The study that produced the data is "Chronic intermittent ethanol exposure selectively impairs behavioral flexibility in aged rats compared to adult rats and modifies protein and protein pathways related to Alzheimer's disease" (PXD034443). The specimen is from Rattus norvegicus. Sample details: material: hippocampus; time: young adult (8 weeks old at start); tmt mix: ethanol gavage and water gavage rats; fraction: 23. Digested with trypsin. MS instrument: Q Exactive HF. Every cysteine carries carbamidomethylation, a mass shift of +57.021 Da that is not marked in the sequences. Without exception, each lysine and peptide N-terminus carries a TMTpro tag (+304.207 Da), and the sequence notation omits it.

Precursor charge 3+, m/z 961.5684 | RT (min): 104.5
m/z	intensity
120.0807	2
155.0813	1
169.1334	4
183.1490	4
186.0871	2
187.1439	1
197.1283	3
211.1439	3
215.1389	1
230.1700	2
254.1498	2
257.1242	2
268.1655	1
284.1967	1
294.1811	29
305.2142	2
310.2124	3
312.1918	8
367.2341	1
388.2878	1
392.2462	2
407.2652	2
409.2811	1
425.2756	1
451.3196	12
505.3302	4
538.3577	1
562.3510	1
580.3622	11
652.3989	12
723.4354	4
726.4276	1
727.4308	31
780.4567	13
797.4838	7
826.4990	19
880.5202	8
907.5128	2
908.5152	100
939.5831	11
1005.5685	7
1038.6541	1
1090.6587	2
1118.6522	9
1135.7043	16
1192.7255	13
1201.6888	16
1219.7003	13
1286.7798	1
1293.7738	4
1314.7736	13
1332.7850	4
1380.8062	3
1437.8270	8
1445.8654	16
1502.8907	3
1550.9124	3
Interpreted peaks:
451.32  y_1+
580.36  y_2+
727.43  y_3+
826.50  y_4+
939.58  y_5+
1038.65  y_6+
1135.70  y_7+
1192.73  y_8+
1293.77  y_9+
1380.81  y_10+
1437.83  y_11+
1550.91  y_12+
392.25  b_1+
505.33  b_2+
652.40  b_3+
723.44  b_4+
780.46  b_5+
908.52  b_6+
1005.57  b_7+
1118.65  b_8+
1219.70  b_9+
1332.79  b_10+
1445.87  b_11+
1502.89  b_12+
562.35  y_2-H2O+
1201.69  b_9-H2O+
1314.77  b_10-H2O+
880.52  a_6+
1090.66  a_8+
155.08  GP internal
169.13  PV-CO internal
183.15  PL-CO internal
186.09  GQ internal
187.14  LT-CO internal
197.13  PV internal
211.14  PL internal
215.14  LT internal
254.15  GPV internal
257.12  AGQ internal
284.20  ILG internal
294.18  PLT-H2O internal
310.21  PVL internal
312.19  PLT internal
367.23  GPVL internal
409.28  PVLV internal
425.28  PLTI internal
538.36  PLTIL internal
120.08  immonium F
305.21  tag ion
Top candidate: SLFAGQPLTILGSTGPVLVFEK (prob. 0.99)
Modifications: only the fixed ones; Formula: C123[13C]14H222N26[15N]4O36; Share of listed intensity explained: 96%; Measured neutral mass: 2881.683 Da; Specificity: one end was not made by the enzyme; Order not fixed by the main ion series: none